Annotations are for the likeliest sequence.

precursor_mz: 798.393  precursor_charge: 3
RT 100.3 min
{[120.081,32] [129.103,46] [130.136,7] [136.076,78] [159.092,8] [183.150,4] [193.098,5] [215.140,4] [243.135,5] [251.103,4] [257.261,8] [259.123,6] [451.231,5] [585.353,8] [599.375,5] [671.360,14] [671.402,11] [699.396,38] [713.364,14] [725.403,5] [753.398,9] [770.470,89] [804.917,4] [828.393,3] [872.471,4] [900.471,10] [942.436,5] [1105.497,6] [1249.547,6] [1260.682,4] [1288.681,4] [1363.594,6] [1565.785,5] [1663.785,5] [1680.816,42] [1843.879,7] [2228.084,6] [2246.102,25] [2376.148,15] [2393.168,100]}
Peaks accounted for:
* 120.081 = immonium F
* 136.076 = immonium Y
* 451.231 = y3
* 671.360 = b6
* 713.364 = y5
* 753.398 = b7-NH3
* 828.393 = y6
* 900.471 = b8-NH3
* 942.436 = y7
* 1105.497 = y8
* 1249.547 = y10
* 1260.682 = a12
* 1288.681 = b12
* 1363.594 = y11
* 1565.785 = b14
* 1663.785 = b15-NH3
* 1680.816 = b15
* 1843.879 = b16
* 2228.084 = b19
* 2393.168 = p
Best candidate: SGVRRDVFLNGSYNDYVREF
Chance of being right: 99%
Modifications: none | Elemental formula: C106H157N31O33 | Monoisotopic mass: 2392.1560 Da | Matched intensity: 55% | Source protein: YTH domain-containing protein 1 (YTHDC1, Q96MU7) | Protein positions: 577-596 | Precursor neutral mass: 2392.157 Da | Order not shown by the fragments: S1-D6, V7-L9, G11-S12, R18-E19

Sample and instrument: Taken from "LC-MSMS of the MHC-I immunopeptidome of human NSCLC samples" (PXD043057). Sample source (organism): Homo sapiens. Sample details: material: lung tumor tissue; clinical group: non-small cell lung carcinoma; extract: MHC class I immunoprecipitation (W6/32), eluted peptides. The peptides were measured without protease digestion. Acquisition instrument: orbitrap.